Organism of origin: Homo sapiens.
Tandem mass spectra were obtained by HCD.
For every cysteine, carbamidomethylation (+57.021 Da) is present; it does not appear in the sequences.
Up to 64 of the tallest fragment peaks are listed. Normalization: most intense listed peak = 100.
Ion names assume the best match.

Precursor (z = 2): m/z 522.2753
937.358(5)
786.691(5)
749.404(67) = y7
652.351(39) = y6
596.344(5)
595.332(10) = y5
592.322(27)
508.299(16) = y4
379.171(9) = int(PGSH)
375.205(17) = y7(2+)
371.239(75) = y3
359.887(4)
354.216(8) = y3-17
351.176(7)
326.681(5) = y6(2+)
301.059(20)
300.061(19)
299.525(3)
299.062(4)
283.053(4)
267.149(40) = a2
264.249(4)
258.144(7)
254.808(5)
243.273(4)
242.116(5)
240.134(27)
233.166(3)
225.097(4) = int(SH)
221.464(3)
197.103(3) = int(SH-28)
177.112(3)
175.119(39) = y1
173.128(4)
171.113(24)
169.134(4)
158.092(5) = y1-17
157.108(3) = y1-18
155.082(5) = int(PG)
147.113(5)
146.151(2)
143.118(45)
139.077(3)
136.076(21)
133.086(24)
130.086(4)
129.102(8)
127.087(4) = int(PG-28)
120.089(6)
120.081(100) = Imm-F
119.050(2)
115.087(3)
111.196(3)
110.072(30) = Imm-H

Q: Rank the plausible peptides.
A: FFPGSHPVR
Estimated confidence: 0.99

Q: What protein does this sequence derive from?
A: Histone-lysine N-methyltransferase SMYD3 (SMYD3, Q9H7B4), residues 361 to 369.

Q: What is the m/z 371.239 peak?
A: The ion y3 gives the peak at m/z 371.239; it corresponds to the last 3 residues (PVR), charge 1+.

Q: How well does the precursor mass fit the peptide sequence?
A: Compared with the calculated m/z (522.2747), the error amounts to +1.1 ppm.

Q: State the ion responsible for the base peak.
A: m/z 120.081 is assigned as Imm-F, that is, the immonium ion of phenylalanine.